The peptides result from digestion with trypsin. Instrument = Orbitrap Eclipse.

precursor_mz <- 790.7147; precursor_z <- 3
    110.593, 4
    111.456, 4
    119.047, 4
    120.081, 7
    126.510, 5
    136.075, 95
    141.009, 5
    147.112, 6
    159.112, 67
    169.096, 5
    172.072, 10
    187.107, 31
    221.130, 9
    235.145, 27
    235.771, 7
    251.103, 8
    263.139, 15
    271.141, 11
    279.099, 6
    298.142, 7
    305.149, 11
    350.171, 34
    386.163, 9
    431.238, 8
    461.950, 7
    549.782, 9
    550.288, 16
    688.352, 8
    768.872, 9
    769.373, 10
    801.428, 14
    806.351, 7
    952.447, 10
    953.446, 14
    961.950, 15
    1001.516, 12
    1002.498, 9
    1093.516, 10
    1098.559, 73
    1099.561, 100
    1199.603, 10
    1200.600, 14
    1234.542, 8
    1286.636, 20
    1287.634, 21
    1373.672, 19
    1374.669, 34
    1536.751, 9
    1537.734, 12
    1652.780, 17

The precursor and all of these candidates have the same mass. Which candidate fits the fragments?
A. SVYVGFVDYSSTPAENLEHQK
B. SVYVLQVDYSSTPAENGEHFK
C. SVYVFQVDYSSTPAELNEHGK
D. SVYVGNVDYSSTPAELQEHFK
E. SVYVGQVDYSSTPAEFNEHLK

D
Compare the matched b and y ions: 4 for A, 4 for B, 3 for C, 14 for D and 3 for E.

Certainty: confident
Peak identities: 147.112 y1, 431.238 y3, 688.352 y5, 801.428 y6, 1001.516 y8, 1098.559 y9, 549.782 y9^2, 1199.603 y10, 1286.636 y11, 1373.672 y12, 1536.751 y13, 768.872 y13^2, 187.107 b2, 350.171 b3, 952.447 y17-18^2, 169.096 b2-18, 159.112 a2, 172.072 int. GN, 235.145 int. VY-28, 251.103 int. YS, 263.139 int. VY, 271.141 int. VGN, 279.099 int. DY, 298.142 int. PAE, 120.081 immonium F, 136.075 immonium Y, 769.373 y13^2 13C, 1200.600 y10 13C, 1287.634 y11 13C